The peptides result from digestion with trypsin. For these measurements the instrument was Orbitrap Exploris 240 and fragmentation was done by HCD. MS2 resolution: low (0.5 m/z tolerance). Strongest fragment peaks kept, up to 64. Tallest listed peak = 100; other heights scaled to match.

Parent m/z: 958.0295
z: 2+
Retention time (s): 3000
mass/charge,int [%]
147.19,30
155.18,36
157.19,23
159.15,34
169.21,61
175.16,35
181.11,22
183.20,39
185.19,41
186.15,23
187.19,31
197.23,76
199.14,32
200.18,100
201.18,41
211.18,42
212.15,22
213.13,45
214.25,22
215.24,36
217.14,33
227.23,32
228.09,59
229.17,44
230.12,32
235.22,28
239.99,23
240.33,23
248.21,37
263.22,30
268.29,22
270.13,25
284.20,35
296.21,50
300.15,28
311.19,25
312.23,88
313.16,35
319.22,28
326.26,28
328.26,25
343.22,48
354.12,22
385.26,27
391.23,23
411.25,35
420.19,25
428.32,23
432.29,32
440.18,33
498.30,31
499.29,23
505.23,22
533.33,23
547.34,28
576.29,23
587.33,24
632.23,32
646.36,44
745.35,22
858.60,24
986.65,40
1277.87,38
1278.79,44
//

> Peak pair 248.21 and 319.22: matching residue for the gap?
The interval measures 71.01 and matches alanine (A), residue mass 71.04.

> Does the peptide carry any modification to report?
No modifications to list.

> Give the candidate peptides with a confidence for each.
NIDPVVYQQLVVDLATK 99%

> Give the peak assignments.
mz,ion
147.19,y1
200.18,a2
211.18,b2-NH3
228.09,b2
248.21,y2
319.22,y3
326.26,b3-NH3
343.22,b3
432.29,y4
440.18,b4
547.34,y5
646.36,y6
745.35,y7
858.60,y8
986.65,y9
1277.87,y11

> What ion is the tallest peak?
The ion a2 accounts for m/z 200.18: the first 2 residues (NI), charge 1+, minus CO.